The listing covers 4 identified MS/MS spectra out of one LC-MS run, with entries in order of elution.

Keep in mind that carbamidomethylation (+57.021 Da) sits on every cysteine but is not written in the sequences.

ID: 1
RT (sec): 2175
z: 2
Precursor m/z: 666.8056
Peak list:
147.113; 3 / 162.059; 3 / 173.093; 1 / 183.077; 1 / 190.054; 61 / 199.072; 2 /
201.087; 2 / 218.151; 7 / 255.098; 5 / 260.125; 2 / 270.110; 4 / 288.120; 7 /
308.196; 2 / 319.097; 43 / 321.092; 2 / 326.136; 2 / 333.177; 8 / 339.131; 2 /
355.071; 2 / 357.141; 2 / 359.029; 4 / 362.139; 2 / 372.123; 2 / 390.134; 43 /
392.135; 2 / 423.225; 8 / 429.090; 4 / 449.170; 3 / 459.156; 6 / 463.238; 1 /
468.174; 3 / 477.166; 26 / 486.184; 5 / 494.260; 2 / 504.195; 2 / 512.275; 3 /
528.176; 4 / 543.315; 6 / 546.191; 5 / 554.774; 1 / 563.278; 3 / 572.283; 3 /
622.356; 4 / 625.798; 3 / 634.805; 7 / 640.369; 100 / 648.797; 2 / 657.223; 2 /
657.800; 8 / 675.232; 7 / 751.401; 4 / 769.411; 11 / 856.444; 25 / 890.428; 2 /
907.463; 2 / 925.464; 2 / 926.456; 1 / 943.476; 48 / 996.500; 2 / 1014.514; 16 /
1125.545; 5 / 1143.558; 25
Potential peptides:
  (+42.01)-M(+15.99)EASSEPPLDAK (prob. 0.99)
Assigned peaks:
| m/z | ion |
|---|---|
| 147.113 | y1+ |
| 162.059 | a1+ |
| 173.093 | EA-CO internal |
| 183.077 | EA-H2O internal |
| 190.054 | b1+ |
| 201.087 | EA internal |
| 218.151 | y2+ |
| 255.098 | b2-CH4SO+ |
| 270.110 | EAS-H2O internal |
| 288.120 | EAS internal |
| 308.196 | PPL internal |
| 319.097 | b2+ |
| 326.136 | b3-CH4SO+ |
| 333.177 | y3+ |
| 362.139 | a3+ |
| 372.123 | b3-H2O+ |
| 390.134 | b3+ |
| 423.225 | PPLD internal |
| 449.170 | a4+ |
| 459.156 | b4-H2O+ |
| 463.238 | y9-H2O++ |
| 477.166 | b4+ |
| 494.260 | PPLDA internal |
| 543.315 | y5+ |
| 546.191 | b5-H2O+ |
| 563.278 | y11-H2O++ |
| 572.283 | y11++ |
| 622.356 | y6-H2O+ |
| 634.805 | precursor-CH4SO++ |
| 640.369 | y6+ |
| 657.800 | precursor-H2O++ |
| 675.232 | b6-H2O+ |
| 751.401 | y7-H2O+ |
| 769.411 | y7+ |
| 856.444 | y8+ |
| 925.464 | y9-H2O+ |
| 926.456 | y9-NH3+ |
| 943.476 | y9+ |
| 996.500 | y10-H2O+ |
| 1014.514 | y10+ |
| 1125.545 | y11-H2O+ |
| 1143.558 | y11+ |

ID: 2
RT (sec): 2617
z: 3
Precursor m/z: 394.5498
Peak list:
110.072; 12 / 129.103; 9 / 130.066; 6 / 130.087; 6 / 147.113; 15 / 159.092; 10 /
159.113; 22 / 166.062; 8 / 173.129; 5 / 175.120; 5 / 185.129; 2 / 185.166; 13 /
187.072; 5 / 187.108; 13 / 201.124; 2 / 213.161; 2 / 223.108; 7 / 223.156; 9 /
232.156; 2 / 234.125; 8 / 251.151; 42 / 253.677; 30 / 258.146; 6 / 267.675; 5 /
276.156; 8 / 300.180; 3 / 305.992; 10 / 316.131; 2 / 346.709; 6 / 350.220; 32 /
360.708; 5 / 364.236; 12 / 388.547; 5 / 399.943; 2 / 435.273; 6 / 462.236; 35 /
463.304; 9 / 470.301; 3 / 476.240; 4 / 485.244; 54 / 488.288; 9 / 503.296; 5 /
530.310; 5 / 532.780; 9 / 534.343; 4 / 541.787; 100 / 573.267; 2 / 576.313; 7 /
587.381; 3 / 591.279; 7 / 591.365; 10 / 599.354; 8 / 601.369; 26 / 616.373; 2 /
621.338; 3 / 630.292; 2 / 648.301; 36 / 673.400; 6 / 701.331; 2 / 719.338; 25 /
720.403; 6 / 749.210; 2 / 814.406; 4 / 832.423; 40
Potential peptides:
  VIHLAGQ(+0.98)WEK (prob. 0.99)
Assigned peaks:
| m/z | ion |
|---|---|
| 110.072 | imm. H |
| 129.103 | y1-H2O+ |
| 130.087 | y1-NH3+ |
| 147.113 | y1+ |
| 159.092 | imm. W |
| 185.129 | LA internal |
| 185.166 | a2+ |
| 187.072 | GQ(+0.98) internal |
| 213.161 | b2+ |
| 223.108 | y3-NH3++ |
| 223.156 | IH-CO internal |
| 232.156 | b4++ |
| 251.151 | IH internal |
| 258.146 | y2-H2O+ |
| 267.675 | b5++ |
| 276.156 | y2+ |
| 316.131 | Q(+0.98)W internal |
| 350.220 | b3+ |
| 360.708 | b7++ |
| 364.236 | IHL internal |
| 388.547 | precursor-H2O+++ |
| 435.273 | IHLA internal |
| 462.236 | y3+ |
| 463.304 | b4+ |
| 476.240 | y8-H2O++ |
| 485.244 | y8++ |
| 532.780 | y9-H2O++ |
| 534.343 | b5+ |
| 541.787 | y9++ |
| 573.267 | y4-H2O+ |
| 591.279 | y4+ |
| 591.365 | b6+ |
| 630.292 | y5-H2O+ |
| 648.301 | y5+ |
| 701.331 | y6-H2O+ |
| 719.338 | y6+ |
| 720.403 | b7+ |
| 814.406 | y7-H2O+ |
| 832.423 | y7+ |

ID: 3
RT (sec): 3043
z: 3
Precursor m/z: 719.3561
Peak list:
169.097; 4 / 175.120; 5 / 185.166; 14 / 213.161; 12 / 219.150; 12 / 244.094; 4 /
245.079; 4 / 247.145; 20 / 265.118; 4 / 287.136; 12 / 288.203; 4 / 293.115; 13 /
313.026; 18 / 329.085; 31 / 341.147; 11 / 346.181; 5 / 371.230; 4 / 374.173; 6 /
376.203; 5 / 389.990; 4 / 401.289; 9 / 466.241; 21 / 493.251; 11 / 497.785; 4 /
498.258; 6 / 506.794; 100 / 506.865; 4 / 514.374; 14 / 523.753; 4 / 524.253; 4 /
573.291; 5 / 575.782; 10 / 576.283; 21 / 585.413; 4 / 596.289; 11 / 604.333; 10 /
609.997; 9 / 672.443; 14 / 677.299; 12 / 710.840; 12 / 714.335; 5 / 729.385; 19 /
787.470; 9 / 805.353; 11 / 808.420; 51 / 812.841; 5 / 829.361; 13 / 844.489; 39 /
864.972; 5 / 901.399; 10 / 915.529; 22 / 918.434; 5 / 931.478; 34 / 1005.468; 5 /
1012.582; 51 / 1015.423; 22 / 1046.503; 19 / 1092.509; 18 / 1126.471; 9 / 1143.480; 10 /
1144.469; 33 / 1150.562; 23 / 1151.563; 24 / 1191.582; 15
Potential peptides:
  LPTDASEDADQPAGDSAILLR via the M+1 peak (prob. 0.90)
Assigned peaks:
| m/z | ion |
|---|---|
| 175.120 | y1+ |
| 244.094 | AGD internal |
| 288.203 | y2+ |
| 341.147 | DQP internal |
| 401.289 | y3+ |
| 497.785 | y10-H2O++ |
| 498.258 | b5+ |
| 506.794 | y10++ |
| 514.374 | y4+ |
| 585.413 | y5+ |
| 672.443 | y6+ |
| 714.335 | b7+ |
| 787.470 | y7+ |
| 829.361 | b8+ |
| 844.489 | y8+ |
| 915.529 | y9+ |
| 1012.582 | y10+ |
| 1015.423 | b10+ |
| 1143.480 | b11+ |

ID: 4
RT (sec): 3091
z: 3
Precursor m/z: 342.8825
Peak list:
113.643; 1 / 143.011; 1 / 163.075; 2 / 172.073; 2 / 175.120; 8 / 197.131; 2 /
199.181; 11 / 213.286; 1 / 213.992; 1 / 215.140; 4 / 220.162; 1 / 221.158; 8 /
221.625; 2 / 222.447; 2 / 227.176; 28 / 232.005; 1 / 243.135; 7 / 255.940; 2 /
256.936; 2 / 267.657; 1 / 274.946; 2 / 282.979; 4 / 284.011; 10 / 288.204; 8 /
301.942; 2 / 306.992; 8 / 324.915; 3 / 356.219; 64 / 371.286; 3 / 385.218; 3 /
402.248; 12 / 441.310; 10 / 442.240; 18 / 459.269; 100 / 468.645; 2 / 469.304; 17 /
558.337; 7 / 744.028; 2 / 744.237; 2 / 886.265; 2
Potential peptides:
  ILEIVGNIR (prob. 0.99)
Assigned peaks:
| m/z | ion |
|---|---|
| 172.073 | GN internal |
| 175.120 | y1+ |
| 199.181 | a2+ |
| 215.140 | LE-CO internal |
| 221.625 | y4-NH3++ |
| 227.176 | b2+ |
| 243.135 | LE internal |
| 288.204 | y2+ |
| 356.219 | b3+ |
| 385.218 | y3-NH3+ |
| 402.248 | y3+ |
| 441.310 | a4+ |
| 442.240 | y4-NH3+ |
| 459.269 | y4+ |
| 469.304 | b4+ |
| 558.337 | y5+ |

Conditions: The sample material stems from Homo sapiens. Digestion enzyme: trypsin. Dissociation method: HCD.